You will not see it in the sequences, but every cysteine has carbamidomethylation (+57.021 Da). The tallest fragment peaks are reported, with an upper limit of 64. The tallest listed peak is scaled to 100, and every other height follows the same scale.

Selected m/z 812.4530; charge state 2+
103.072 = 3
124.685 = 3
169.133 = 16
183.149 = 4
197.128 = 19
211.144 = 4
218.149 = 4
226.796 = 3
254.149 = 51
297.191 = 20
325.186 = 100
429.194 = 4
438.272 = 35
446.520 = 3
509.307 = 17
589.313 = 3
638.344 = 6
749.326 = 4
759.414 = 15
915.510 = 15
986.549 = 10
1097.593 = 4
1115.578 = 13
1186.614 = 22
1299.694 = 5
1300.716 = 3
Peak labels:
- b4, 325.186
- b3, 254.149
- b5, 438.272
- y12, 1186.614
- a4, 297.191
- b2, 197.128
- b6, 509.307
- a2, 169.133
- y7, 759.414
- y9, 915.510
- y11, 1115.578
- y10, 986.549
- b7, 638.344
- y13, 1299.694
- y2, 218.149
- int GLEE, 429.194
- y11-18, 1097.593
- y5, 589.313
ID: (+26)-VAGALAEAGVGLEEIAK - very likely, 90%
Calculated monoisotopic mass: 1622.8879 Da | Mass error: +2.2 ppm | Matched intensity: 93% | Cleavages seen: 10 of 16 | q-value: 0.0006 | From protein: Triokinase/FMN cyclase (TKFC, Q3LXA3) | Position in protein: 163-179 | Species: Homo sapiens | Measured neutral mass: 1622.891 Da

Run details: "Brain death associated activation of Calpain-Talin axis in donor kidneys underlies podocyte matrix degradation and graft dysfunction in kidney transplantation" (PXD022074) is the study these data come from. Organism of origin: Homo sapiens. Conditions of this sample: run type: fraction series; material: kidney cortex biopsy, pooled; fraction: gel slice 12. Enzymatic digestion was performed using trypsin. Note that the instrument was Q Exactive HF.